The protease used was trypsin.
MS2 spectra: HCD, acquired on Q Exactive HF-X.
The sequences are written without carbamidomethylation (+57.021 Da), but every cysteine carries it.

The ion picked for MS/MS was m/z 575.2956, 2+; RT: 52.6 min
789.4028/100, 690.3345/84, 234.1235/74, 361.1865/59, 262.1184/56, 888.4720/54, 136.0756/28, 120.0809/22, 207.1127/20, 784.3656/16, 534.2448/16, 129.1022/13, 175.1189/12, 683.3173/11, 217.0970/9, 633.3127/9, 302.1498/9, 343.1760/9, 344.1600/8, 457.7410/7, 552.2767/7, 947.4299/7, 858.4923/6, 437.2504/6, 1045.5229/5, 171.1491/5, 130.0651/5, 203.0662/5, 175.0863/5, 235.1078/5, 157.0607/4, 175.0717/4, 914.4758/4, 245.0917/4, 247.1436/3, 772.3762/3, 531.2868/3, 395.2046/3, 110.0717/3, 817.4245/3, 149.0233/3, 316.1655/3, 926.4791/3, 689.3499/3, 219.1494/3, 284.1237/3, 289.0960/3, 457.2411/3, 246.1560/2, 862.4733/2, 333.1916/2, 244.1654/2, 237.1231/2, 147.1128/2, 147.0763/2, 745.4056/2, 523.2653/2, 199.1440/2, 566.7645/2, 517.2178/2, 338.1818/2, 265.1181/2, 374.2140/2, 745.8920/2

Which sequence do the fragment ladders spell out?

Neutral precursor mass: 1148.577 Da, from m/z 575.2956 at charge 2+.

y series from the C-terminal end, starting value H2O + H+ (19.018):
y1 175.1189: +156.1011 = R
y2 246.1560: +71.0371 = A
y3 374.2140: +128.0580 = Q
y4 534.2448: +160.0308 = C(+57.02)
y5 633.3127: +99.0679 = V
y6 690.3345: +57.0218 = G
y7 789.4028: +99.0683 = V
y8 888.4720: +99.0692 = V
Subtracting the last y ion from MH+: 261.11 = perhaps F + N (order unknown)

b series, N-terminal end first, starting from the mass of a proton (1.007):
b2 262.1184: +261.1111 = perhaps F + N (order unknown)
b3 361.1865: +99.0681 = V

Combined: [gap 261.1111]VVGVCQAR. These steps give only the mass of each gap.

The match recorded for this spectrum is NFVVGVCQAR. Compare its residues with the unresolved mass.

- NF: calculated 261.111, observed 261.1111
Whole peptide: calculated 1148.576 Da, measured 1148.577.

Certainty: almost certain, 99%
Peak assignments: y7 (789.4028), y6 (690.3345), a2 (234.1235), b3 (361.1865), b2 (262.1184), y8 (888.4720), immonium F (120.0809), y4 (534.2448), y1 (175.1189), y5 (633.3127), b3-18 (343.1760), b3-17 (344.1600), int. VV-28 (171.1491), b2-17 (245.0917), int. FV (247.1436), y7-17 (772.3762), y7^2+ (395.2046), int. FV-28 (219.1494), int. CQ (289.0960), y2 (246.1560), a3 (333.1916), int. VV (199.1440), y4-17 (517.2178), y3 (374.2140)
Probably co-isolated: SDYTMDVYR/2 at m/z 575.25, with b2 (203.0662), y2 (338.1818), y3 (437.2504), y4 (552.2767), y5 (683.3173), y6 (784.3656), y7 (947.4299)